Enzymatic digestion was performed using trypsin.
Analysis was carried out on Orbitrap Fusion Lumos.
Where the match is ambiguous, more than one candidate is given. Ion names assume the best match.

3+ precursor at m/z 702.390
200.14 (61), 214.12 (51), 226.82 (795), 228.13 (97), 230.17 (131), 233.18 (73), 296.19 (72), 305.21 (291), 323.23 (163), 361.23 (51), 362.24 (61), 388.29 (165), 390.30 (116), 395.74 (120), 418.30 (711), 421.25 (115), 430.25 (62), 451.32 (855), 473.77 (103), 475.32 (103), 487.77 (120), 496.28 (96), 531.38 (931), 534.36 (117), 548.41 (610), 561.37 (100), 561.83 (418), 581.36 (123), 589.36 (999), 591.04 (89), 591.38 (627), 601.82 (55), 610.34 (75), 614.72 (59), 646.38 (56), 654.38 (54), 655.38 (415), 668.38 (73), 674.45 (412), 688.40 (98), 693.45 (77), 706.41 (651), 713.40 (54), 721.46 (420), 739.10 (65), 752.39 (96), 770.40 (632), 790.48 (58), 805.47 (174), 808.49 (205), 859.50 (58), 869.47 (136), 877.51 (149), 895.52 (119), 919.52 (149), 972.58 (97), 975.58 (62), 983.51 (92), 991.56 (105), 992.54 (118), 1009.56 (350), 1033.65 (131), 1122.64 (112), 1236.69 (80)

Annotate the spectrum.
200.14: NL-CO internal, 214.12: NV internal, 228.13: NL internal, 305.21: cleaved tag, 390.30: a1, 418.30: b1, 451.32: y1, 531.38: b2, 534.36: y2-CH4SO, 591.38: y3-CH4SO, 655.38: y3, 706.41: y4-CH4SO, 721.46: b3, 752.39: y4-H2O, 770.40: y4, 790.48: b4-H2O, 805.47: y5-CH4SO, 808.49: b4, 869.47: y5, 877.51: b5-H2O, 895.52: b5, 919.52: y6-CH4SO, 983.51: y6, 991.56: b6-H2O, 992.54: b6-NH3, 1009.56: b6, 1122.64: b7, 1236.69: b8

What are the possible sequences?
{"[+304.2071]-LLW[+3.9949]SSNLNVDGM[+15.9949]K[+304.2071]": "90%"}

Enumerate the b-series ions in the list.
b1, b2, b3, b4, b5, b6, b7 and b8.

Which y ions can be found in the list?
y1, y3, y4, y5 and y6.

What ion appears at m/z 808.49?
m/z: 808.49 | Ion: b4 | Description: the first 4 residues (LLWS), charge 1+

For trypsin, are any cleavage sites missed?
It has none.